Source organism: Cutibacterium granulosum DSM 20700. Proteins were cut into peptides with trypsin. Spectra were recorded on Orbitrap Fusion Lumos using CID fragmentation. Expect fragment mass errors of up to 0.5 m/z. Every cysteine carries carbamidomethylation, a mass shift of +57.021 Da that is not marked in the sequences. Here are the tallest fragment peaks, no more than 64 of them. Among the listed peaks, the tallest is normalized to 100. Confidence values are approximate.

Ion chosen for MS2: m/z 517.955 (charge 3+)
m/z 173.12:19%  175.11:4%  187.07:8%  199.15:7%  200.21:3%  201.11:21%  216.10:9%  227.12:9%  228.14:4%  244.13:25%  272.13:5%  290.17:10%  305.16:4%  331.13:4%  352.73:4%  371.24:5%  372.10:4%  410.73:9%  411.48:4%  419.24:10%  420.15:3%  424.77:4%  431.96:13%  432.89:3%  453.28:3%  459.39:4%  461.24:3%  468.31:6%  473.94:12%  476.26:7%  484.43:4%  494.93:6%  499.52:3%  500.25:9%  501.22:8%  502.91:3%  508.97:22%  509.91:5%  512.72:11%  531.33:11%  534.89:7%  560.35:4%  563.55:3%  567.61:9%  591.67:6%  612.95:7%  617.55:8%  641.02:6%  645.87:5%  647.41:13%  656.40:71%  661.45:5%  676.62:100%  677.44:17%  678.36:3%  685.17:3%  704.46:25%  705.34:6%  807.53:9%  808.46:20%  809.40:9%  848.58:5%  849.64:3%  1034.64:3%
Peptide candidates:
  TVAVLGHGISVVEDR: 0.99
Modifications: none
Molecular formula: C67H114N20O22
Monoisotopic mass: 1550.8417 Da
Intensity explained: 48%
Protein match: Protein translocase subunit SecA (secA, U1GM93)
Location: 258-272
Taxon: Cutibacterium granulosum
Ion assignments:
| m/z | ion |
|---|---|
| 173.12 | a2+ |
| 175.11 | y1+ |
| 201.11 | b2+ |
| 244.13 | a3+ |
| 290.17 | y2+ |
| 371.24 | b4+ |
| 419.24 | y3+ |
| 420.15 | y3+ isotope |
| 424.77 | b9++ |
| 468.31 | b10++ |
| 484.43 | b5+ |
| 500.25 | y4-H2O+ |
| 508.97 | b11-H2O++ |
| 534.89 | y10++ |
| 567.61 | b12++ |
| 617.55 | y5+ |
| 641.02 | y12++ |
| 676.62 | y13++ |
| 704.46 | y6+ |
| 705.34 | y6+ isotope |
| 848.58 | b9+ |
| 849.64 | b9+ isotope |
| 1034.64 | b11+ |